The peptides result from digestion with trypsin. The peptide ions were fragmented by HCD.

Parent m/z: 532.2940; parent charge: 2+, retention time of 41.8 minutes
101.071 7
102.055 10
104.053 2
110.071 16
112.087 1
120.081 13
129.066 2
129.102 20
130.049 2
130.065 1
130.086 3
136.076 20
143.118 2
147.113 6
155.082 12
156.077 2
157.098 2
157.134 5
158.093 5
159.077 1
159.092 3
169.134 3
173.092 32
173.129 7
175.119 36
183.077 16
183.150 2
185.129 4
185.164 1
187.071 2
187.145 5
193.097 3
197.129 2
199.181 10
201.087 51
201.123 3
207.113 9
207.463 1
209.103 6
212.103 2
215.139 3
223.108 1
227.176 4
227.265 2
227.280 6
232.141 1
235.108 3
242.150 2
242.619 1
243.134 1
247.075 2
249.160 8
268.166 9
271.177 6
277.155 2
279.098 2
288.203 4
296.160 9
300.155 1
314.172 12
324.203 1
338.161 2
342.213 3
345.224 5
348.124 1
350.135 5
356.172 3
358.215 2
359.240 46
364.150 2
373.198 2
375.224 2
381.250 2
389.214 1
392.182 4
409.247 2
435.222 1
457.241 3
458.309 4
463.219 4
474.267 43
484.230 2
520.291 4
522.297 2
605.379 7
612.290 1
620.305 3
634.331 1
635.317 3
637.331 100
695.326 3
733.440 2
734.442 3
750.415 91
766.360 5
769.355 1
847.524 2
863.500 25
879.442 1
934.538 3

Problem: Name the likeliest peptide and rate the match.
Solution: EAILYDALR
Estimated confidence: 0.95

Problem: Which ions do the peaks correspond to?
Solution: y5+ at 637.331 | y6+ at 750.415 | b2+ at 201.087 | y3+ at 359.240 | y4+ at 474.267 | y1+ at 175.119 | a2+ at 173.092 | y7+ at 863.500 | Y immonium at 136.076 | b2-H2O+ at 183.077 | b3+ at 314.172 | internal IL-CO at 199.181 | a1+ at 102.055 | b3-H2O+ at 296.160 | internal LY-CO at 249.160 | y2-NH3+ at 271.177 | internal AI-CO at 157.134 | internal YDA at 350.135 | y1-NH3+ at 158.093 | y2+ at 288.203 | internal LYDA at 463.219 | internal AI at 185.129 | internal IL at 227.176 | internal LYD at 392.182 | y5-NH3+ at 620.305 | y3-NH3+ at 342.213 | y4-NH3+ at 457.241 | y8+ at 934.538 | internal YD at 279.098 | internal LY at 277.155 | internal DA at 187.071 | b4-H2O+ at 409.247 | R-NH3 immonium at 112.087 | internal DA-CO at 159.077 | internal DAL at 300.155